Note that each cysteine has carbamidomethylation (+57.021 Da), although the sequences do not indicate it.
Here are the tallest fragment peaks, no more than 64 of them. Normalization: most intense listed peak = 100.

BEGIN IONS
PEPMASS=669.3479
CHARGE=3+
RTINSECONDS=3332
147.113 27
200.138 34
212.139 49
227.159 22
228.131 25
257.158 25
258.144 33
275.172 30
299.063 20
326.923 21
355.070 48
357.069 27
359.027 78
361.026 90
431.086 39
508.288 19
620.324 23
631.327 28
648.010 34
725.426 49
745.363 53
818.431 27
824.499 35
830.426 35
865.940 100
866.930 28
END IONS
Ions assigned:
* 147.113 = y(1) +K
* 275.172 = y(2) +Q
* 818.431 = y(7)
* 830.426 = y(14)^2
* 865.940 = y(15)^2 +A
* 745.363 = b(13)^2
* 257.158 = y(2)-H2O
* 258.144 = y(2)-NH3
* 212.139 = b(2)-CH4SO
* 648.010 = p-CH4SO^3
Match: M[+15.9949]KANEIRDLTTAEIEQK
How sure: 90%
PTMs: oxidation on M1
Explained intensity: 41%
Backbone bonds with an ion: 6 of 16
Source protein: Large ribosomal subunit protein uL29 (rpmC, A0ABM5M3I8)
Position in protein: 1-17
Order taken from the database: M1-K2, N4-T10, T11-E13, I14-E15

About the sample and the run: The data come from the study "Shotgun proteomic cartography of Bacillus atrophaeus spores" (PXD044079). Species: Bacillus atrophaeus ATCC 9372. The sample: strain: ATCC 9372; material: spores; extract: SDS-PAGE single band, trypsin digest. Proteolysis was carried out with trypsin. Measurements were performed with Q Exactive HF as the instrument.